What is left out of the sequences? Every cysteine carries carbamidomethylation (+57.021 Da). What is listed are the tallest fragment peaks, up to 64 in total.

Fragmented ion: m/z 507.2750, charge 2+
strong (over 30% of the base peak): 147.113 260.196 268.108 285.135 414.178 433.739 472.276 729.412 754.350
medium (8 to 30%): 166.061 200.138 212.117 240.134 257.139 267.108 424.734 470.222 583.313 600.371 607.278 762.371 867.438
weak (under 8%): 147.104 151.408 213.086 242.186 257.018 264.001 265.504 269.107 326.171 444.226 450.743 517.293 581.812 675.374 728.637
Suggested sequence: FHEKPDLK
P(correct): 0.99
Error: +1.2 ppm | Bonds covered: 6 of 7 | Protein match: mannose-1-phosphate guanylyltransferase (B9G79_04565, A0A1Z3N5X9) | Residues: 189-196 | Protein's organism: Bdellovibrio bacteriovorus | Neutral mass: 1012.535 Da | Order not fixed by the main ion series: P5-D6
What each peak is: y1 at 147.113; PD internal at 213.086; y2-18 at 242.186; a2 at 257.139; y2 at 260.196; HE internal at 267.108; b2 at 285.135; PDL internal at 326.171; b3 at 414.178; y7-18^2 at 424.734; y7^2 at 433.739; EKPD internal at 470.222; y4 at 472.276; y5 at 600.371; y6 at 729.412; b6 at 754.350; b7 at 867.438

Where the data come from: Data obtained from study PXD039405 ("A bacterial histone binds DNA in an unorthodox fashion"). Proteins were proteolysed with trypsin. Fragmentation was carried out by HCD.